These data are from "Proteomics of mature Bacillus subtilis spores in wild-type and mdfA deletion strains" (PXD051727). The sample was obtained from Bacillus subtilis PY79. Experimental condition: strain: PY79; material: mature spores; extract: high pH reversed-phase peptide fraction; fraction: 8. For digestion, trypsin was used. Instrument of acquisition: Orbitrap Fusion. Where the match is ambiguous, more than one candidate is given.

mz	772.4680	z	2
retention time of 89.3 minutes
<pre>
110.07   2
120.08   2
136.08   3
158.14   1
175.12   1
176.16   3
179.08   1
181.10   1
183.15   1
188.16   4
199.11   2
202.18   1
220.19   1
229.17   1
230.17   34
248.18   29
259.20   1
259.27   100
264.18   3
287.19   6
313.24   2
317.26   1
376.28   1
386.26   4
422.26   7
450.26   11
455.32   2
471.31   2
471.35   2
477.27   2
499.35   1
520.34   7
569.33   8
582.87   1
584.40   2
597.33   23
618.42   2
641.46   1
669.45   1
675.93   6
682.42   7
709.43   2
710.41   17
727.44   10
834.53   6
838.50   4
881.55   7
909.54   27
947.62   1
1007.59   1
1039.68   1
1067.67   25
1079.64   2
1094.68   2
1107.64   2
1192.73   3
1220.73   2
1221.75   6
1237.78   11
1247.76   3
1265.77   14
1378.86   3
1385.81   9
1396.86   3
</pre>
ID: (tmt)-GYFIK(tmt)PTIF, 99%
PTMs: a TMT 6/10/11-plex tag on the N-terminus and a TMT 6/10/11-plex tag on K5
Share of listed intensity explained: 43%
Bonds covered: 8 of 8
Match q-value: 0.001
Protein: 1-pyrroline-5-carboxylate dehydrogenase 2 (putC, P94391)
Residues: 395-403
Species: Bacillus subtilis
Precursor neutral mass: 1542.921 Da
Specificity: one end was not made by the enzyme
Order taken from the database: none
Identified fragments: 120.08 F immonium; 136.08 Y immonium; 230.17 tag ion; 259.20 a(1); 287.19 b(1); 422.26 a(2); 450.26 b(2); 477.27 y(4); 569.33 a(3); 582.87 b(6)(2+); 597.33 b(3); 618.42 internal FIK(tmt); 669.45 internal IK(tmt)PT; 682.42 a(4); 710.41 b(4); 834.53 y(5); 947.62 y(6); 1039.68 a(5); 1067.67 b(5); 1094.68 y(7); 1237.78 a(7); 1247.76 b(7)-H2O; 1265.77 b(7); 1378.86 b(8)